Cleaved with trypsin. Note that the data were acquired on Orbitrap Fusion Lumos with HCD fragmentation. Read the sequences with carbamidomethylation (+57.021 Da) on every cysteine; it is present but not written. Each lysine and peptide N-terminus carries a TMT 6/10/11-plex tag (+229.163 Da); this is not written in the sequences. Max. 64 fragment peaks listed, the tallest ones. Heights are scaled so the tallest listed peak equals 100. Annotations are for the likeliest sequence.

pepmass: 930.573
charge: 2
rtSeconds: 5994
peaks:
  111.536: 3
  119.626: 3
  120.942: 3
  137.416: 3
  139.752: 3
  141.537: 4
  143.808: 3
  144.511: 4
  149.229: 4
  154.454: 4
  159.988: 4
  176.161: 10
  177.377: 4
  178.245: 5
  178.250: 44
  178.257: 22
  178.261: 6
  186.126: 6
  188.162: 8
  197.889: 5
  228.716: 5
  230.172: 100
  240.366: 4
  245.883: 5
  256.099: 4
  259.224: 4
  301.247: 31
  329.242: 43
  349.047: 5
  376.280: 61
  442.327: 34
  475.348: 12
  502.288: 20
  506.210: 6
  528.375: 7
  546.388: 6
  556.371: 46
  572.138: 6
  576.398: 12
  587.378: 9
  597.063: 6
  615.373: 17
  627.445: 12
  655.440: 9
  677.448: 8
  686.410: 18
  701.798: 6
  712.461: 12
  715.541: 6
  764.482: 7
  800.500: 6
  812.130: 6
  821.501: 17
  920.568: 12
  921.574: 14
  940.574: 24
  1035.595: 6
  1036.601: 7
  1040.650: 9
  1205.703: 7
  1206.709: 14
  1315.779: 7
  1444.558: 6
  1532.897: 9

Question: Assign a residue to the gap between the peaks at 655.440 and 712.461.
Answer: They sit 57.021 apart, and that matches glycine (G) (residue mass 57.021).

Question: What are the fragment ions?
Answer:
376.28,y1
475.35,y2
576.40,y3
677.45,y4
764.48,y5
821.50,y6
920.57,y7
1035.60,y8
1205.70,y10
329.24,b1
442.33,b2
556.37,b3
655.44,b4
712.46,b5
940.57,b7
301.25,a1
528.38,a3
627.45,a4
921.57,prec-H2O^2
230.17,intact tag
1036.60,y8 isotope

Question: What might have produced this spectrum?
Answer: VLNVGLDVGSTTVK - 0.99

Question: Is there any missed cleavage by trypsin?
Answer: No, none.